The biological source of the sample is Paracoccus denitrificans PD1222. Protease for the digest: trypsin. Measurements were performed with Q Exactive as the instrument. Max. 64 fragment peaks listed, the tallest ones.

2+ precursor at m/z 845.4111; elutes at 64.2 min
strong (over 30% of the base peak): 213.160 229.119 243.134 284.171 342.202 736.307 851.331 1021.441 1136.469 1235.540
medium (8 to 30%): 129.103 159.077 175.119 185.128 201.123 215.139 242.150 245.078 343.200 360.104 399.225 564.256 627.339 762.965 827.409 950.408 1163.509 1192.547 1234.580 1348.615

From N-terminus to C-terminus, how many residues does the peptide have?
16 residues long.

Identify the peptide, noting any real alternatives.
IEVIVDAVDGDGATC(+57.02)R (confidence 99%)

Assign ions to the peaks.
y1 175.119, y5 564.256, y7 736.307, y8 851.331, y9 950.408, y10 1021.441, y11 1136.469, y12 1235.540, y13 1348.615, b2 243.134, b3 342.202, a2 215.139, internal EV-CO 201.123, internal VI 213.160, internal EV 229.119, internal IVDA 399.225

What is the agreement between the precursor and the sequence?
The calculated m/z equals 845.4093; accordingly, the error equals +2.2 ppm.

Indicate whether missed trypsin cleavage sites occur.
Missed cleavages: none.